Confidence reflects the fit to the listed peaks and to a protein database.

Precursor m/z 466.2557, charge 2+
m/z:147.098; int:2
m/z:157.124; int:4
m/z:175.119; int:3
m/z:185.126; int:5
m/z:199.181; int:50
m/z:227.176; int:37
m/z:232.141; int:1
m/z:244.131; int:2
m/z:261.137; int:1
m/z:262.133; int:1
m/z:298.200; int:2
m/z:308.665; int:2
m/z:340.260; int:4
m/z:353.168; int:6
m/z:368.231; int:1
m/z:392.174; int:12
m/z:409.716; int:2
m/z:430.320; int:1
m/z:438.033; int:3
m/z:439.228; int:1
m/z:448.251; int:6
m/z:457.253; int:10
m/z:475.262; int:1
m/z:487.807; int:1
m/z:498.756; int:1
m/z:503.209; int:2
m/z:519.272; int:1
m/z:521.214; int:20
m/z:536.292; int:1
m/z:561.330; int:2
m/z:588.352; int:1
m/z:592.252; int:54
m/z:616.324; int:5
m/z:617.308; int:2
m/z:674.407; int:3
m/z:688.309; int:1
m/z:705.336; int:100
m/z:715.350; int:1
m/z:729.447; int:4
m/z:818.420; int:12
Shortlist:
  LLLAEC[+57.0215]GR (0.99)
Matched intensity: 85%
Cleavages seen: 7 of 7
Source protein: PWI domain-containing protein (TGME49_270770, S8EYE3)
Organism: Toxoplasma gondii
Neutral mass: 930.497 Da
Explained peaks: 175.12 [y1], 199.18 [a2], 227.18 [b2], 232.14 [y2], 340.26 [b3], 353.17 [y6++], 392.17 [y3], 409.72 [y7++], 457.25 [precursor-H2O++], 503.21 [y4-H2O], 521.21 [y4], 592.25 [y5], 688.31 [y6-NH3], 705.34 [y6], 818.42 [y7]

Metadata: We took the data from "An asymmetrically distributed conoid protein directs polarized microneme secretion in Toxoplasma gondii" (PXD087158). Sample: Toxoplasma gondii ME49. Biotinylated proteins enriched on streptavidin magnetic beads, separated by SDS-PAGE, in-gel reduced, alkylated and trypsin-digested; peptides analysed by LC-MS/MS on Orbitrap Astral and Orbitrap Eclipse. Protein cleavage by trypsin.